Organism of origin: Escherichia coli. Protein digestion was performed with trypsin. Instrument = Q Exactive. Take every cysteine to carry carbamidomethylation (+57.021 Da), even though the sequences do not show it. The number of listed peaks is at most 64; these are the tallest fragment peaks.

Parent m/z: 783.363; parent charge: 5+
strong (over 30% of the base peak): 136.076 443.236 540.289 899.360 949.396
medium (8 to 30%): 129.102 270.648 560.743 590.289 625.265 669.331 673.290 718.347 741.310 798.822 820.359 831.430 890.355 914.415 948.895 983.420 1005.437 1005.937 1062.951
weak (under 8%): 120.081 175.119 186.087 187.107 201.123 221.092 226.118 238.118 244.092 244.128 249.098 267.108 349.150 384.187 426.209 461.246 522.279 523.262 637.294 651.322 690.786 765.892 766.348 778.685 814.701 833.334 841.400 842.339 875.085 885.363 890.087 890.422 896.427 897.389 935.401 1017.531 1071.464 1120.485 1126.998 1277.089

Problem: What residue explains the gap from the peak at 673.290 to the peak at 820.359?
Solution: The distance between the peaks is 147.069, which fits the residue mass of phenylalanine (F), 147.068.

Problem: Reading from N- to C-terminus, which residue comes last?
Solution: The residue is arginine (R).

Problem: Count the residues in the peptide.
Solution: 34 residues in total.

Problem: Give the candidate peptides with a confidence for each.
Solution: TREGNDFYHEMTDSNVIDKVSLVYGQMNEPPGNR (99%)

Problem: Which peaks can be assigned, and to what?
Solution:
175.12: y1 +R
443.24: y4 +PGN
540.29: y5 +P
270.65: y5²⁺
669.33: y6 +E
914.42: y8 +MN
673.29: b6
820.36: b7 +F
983.42: b8 +Y
1120.49: b9 +H
560.74: b9²⁺
625.27: b10²⁺ +E
690.79: b11²⁺ +M
741.31: b12²⁺ +T
798.82: b13²⁺ +D
842.34: b14²⁺ +S
899.36: b15²⁺ +N
948.90: b16²⁺ +V
1005.44: b17²⁺ +I
1062.95: b18²⁺ +D
1127.00: b19²⁺ +K
523.26: y5-NH3
651.32: y6-H2O
766.35: y7-NH3
897.39: y8-NH3
426.21: b4-H2O
833.33: b14-H2O²⁺
890.36: b15-H2O²⁺
186.09: internal-GQ
187.11: internal-VS
201.12: internal-SL
221.09: internal-YG
244.09: internal-NE
244.13: internal-DK
249.10: internal-HE-H2O
267.11: internal-HE
349.15: internal-YGQ
120.08: imm(F)
136.08: imm(Y)
949.40: b16²⁺ isotope
1005.94: b17²⁺ isotope